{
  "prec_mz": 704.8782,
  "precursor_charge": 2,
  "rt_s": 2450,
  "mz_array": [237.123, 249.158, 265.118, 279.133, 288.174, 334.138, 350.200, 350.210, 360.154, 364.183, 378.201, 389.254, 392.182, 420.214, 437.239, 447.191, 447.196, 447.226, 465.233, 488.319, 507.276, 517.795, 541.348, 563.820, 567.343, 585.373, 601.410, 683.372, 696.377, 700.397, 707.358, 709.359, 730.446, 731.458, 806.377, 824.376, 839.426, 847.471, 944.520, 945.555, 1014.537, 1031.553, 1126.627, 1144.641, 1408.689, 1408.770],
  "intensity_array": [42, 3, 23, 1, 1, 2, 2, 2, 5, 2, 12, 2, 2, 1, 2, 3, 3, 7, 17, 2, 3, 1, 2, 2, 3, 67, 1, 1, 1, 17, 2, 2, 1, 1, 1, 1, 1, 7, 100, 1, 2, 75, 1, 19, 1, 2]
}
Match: TYISPFDPVTLR [confident, 99%]
Chemical formula: C66H101N15O19
Error: +1.4 ppm
Bonds covered: 8 of 11
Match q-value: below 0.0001
Interpreted peaks: 944.520: y8 | 1031.553: y9 | 585.373: y5 | 237.123: a2 | 265.118: b2 | 1144.641: y10 | 700.397: y6 | 465.233: b4 | 378.201: b3 | 847.471: y7 | 447.226: b4-18 | 360.154: internal PFD | 447.191: internal SPFD | 507.276: y9-18^2+ | 563.820: y10-18^2+ | 1014.537: y9-17 | 488.319: y4 | 437.239: a4 | 350.210: a3 | 389.254: y3 | 709.359: b6 | 806.377: b7-18 | 1126.627: y10-18 | 683.372: y6-17 | 824.376: b7 | 696.377: p-17^2+

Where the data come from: The sample was prepared from Caulobacter vibrioides NA1000. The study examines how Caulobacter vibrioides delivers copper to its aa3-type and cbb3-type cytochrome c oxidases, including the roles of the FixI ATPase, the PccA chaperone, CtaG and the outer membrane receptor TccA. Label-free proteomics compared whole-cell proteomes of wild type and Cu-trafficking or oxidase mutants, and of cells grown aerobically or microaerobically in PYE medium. Conditions of this sample: strain: NA1000; material: whole cells. Enzyme used for proteolysis: trypsin. What were the spectra measured on? timsTOF Pro.